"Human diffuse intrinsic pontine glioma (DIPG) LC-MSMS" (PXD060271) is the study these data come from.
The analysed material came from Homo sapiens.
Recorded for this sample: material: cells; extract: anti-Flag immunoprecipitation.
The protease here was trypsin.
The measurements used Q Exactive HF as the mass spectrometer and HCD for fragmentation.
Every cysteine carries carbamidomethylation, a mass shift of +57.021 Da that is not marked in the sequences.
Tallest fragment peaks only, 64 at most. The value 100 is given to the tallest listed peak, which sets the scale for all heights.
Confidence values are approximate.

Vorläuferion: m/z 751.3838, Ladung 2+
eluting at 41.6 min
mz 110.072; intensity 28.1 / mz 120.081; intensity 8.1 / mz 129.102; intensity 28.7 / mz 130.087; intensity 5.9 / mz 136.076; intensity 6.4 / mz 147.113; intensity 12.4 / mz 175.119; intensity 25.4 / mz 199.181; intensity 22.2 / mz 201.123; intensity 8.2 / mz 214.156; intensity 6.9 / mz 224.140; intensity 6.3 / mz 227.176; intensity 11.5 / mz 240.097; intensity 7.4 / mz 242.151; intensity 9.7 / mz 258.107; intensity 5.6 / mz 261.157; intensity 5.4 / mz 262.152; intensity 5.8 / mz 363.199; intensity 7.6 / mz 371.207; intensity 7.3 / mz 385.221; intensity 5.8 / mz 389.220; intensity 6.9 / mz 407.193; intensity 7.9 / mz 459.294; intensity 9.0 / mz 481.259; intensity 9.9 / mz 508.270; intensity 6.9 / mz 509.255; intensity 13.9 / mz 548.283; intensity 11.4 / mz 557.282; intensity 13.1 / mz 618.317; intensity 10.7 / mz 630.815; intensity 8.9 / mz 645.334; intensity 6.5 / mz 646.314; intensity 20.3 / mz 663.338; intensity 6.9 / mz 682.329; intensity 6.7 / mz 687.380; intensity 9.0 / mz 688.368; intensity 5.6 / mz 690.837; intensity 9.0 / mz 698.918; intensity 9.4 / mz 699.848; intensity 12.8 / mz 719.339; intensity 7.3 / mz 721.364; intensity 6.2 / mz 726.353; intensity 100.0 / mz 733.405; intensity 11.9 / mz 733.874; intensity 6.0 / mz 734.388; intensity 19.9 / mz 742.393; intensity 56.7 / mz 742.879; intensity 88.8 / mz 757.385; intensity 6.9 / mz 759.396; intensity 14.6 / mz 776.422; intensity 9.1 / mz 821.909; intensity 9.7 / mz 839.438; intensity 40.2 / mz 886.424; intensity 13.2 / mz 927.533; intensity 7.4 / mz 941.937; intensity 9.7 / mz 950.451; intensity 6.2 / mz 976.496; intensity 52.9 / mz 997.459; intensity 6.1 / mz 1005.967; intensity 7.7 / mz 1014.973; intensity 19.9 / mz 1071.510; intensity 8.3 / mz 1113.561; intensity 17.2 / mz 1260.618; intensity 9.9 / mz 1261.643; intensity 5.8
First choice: QLFHHLPHETSR
How sure: near certain, 99%
Share of listed intensity explained: 56% | Bonds covered: 8 of 11 | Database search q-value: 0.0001 | Protein match: E3 SUMO-protein ligase RanBP2 (RANBP2, P49792) | Location: 459-470 | Residues the ladder does not order: Q1-L2, P7-E9
Peak assignments: y(1)+ at 175.119, y(2)+ at 262.152, y(3)+ at 363.199, y(6)+ at 726.353, y(7)+ at 839.438, y(8)+ at 976.496, y(9)+ at 1113.561, y(9)++ at 557.282, y(10)+ at 1260.618, y(10)++ at 630.815, b(2)+ at 242.151, b(3)+ at 389.220, b(5)+ at 663.338, b(6)+ at 776.422, y(9)-H2O++ at 548.283, b(2)-H2O+ at 224.140, b(3)-H2O+ at 371.207, b(4)-H2O+ at 508.270, b(4)-NH3+ at 509.255, b(5)-H2O+ at 645.334, b(5)-NH3+ at 646.314, b(6)-NH3+ at 759.396, a(2)+ at 214.156, p-NH3++ at 742.879, immonium H at 110.072, immonium F at 120.081